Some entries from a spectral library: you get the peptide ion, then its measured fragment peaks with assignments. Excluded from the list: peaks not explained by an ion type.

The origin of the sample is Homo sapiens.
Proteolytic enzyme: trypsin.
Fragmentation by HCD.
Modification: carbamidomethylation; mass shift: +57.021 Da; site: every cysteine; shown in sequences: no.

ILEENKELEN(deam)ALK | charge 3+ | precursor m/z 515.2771
129.102 | 59 <y1-H2O>
130.086 | 26 <y1-NH3>
147.113 | 53 <y1>
199.180 | 100 <a2>
215.138 | 30 <int. LE-CO>
227.174 | 15 <b2>
243.134 | 14 <int. LE>
258.145 | 9 <int. KE>
260.195 | 12 <y2>
300.155 | 8 <int. N(deam)AL>
331.231 | 35 <y3>
446.257 | 27 <y4>
530.284 | 11 <y9²⁺>
575.299 | 12 <y5>
585.797 | 14 <y10-H2O²⁺>
594.808 | 12 <y10²⁺>
650.322 | 58 <y11-H2O²⁺>
659.323 | 50 <y11²⁺>
688.383 | 22 <y6>
707.351 | 8 <y12-NH3²⁺>
715.871 | 62 <y12²⁺>
817.426 | 29 <y7>
945.528 | 9 <y8>
P(correct): 0.99